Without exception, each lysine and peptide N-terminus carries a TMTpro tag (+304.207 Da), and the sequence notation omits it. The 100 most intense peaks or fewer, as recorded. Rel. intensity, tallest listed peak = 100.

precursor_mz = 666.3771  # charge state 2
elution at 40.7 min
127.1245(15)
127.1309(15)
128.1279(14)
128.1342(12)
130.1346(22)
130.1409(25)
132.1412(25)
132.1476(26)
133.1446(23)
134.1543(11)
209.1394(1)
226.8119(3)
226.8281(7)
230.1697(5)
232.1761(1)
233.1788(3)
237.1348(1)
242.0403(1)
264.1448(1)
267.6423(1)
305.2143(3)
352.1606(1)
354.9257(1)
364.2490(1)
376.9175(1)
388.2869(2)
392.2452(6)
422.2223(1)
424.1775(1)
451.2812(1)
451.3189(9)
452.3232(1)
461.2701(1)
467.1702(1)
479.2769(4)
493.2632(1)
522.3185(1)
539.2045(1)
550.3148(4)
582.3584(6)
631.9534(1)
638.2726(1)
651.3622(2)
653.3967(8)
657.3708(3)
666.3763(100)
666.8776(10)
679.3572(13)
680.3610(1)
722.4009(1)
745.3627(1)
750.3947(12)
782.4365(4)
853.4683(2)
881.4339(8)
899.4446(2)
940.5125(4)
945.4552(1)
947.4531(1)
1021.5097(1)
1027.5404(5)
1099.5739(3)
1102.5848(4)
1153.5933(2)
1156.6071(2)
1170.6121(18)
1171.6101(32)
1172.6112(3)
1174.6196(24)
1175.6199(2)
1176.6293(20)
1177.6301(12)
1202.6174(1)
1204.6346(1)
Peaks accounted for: tag reporter = 127.1245 | tag reporter = 127.1309 | tag reporter = 128.1279 | tag reporter = 128.1342 | tag reporter = 130.1346 | tag reporter = 130.1409 | tag reporter = 132.1412 | tag reporter = 132.1476 | tag reporter = 133.1446 | tag reporter = 134.1543 | intact tag = 305.2143 | a1 = 364.2490 | b1 = 392.2452 | a2 = 451.2812 | y1 = 451.3189 | y1 iso1 = 452.3232 | b2-H2O = 461.2701 | b2 = 479.2769 | a3 = 522.3185 | b3 = 550.3148 | y2 = 582.3584 | a4 = 651.3622 | y3 = 653.3967 | precursor-H2O²⁺ = 657.3708 | precursor²⁺ = 666.3763 | precursor²⁺ iso1 = 666.8776 | b4 = 679.3572 | b4 iso1 = 680.3610 | a5 = 722.4009 | b5 = 750.3947 | y4 = 782.4365 | y5 = 853.4683 | b6 = 881.4339 | y6 = 940.5125
Leading candidate: SSAEAMK (0.99)
Chemical formula: C44[13C]14H100N10[15N]4O18S; Matched intensity: 71%; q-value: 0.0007; Protein match: Uncharacterized protein (Bd2525, Q6MK85); Measured neutral mass: 1330.740 Da

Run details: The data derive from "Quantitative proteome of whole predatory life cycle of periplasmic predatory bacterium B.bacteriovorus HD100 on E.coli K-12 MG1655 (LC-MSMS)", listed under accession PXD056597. Species: Bdellovibrio bacteriovorus HD100. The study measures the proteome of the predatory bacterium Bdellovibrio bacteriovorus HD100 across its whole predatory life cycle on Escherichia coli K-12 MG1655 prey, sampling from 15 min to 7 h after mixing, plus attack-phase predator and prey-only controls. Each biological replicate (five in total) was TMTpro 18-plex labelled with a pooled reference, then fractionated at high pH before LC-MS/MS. Sample details: strain: HD100 and K-12 MG1655; material: cell pellet; genotype: wild type; medium: Ca/HEPES buffer. For digestion, trypsin was used. Instrument = Orbitrap Fusion Lumos.